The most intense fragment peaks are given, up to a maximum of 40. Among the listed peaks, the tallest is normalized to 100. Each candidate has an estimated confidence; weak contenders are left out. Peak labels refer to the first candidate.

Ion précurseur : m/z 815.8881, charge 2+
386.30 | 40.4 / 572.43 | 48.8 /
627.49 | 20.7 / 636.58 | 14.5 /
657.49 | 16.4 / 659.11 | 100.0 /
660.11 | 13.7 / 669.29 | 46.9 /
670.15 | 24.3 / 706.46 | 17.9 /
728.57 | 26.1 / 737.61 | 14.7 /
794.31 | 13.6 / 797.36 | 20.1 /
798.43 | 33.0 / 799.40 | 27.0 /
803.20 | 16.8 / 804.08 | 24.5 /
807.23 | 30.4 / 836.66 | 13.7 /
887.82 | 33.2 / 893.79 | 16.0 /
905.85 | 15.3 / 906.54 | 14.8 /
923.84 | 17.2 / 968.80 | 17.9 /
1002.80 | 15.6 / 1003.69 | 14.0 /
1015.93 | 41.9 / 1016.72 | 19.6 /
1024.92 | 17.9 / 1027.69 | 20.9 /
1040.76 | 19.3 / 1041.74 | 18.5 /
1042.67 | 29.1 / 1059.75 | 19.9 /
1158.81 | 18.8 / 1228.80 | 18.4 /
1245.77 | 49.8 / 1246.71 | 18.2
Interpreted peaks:
m/z 386.30: y4
m/z 572.43: y6
m/z 728.57: y8
m/z 807.23: prec-18^2
m/z 1027.69: y11
m/z 1042.67: b10-17
m/z 1059.75: b10
m/z 1158.81: y12
m/z 1228.80: b12-17
m/z 1245.77: b12
m/z 1246.71: b12+i
Peptide: LDIMMNNAGVGEPGGR (highly likely, 90%)
Modified residues: none | Calculated monoisotopic mass: 1629.7603 Da | Error: +0.8 ppm | Explained intensity: 32% | Bonds covered: 5 of 15 | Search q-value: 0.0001

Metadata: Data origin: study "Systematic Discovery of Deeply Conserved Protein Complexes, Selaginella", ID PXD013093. Origin (species): Selaginella moellendorffii. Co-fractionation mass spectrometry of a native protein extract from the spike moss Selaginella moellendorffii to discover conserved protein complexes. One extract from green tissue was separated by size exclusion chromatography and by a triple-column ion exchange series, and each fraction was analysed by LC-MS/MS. The digest was prepared with trypsin. Note that the instrument was Orbitrap Fusion Lumos. Fragment m/z values are accurate only to about 0.5.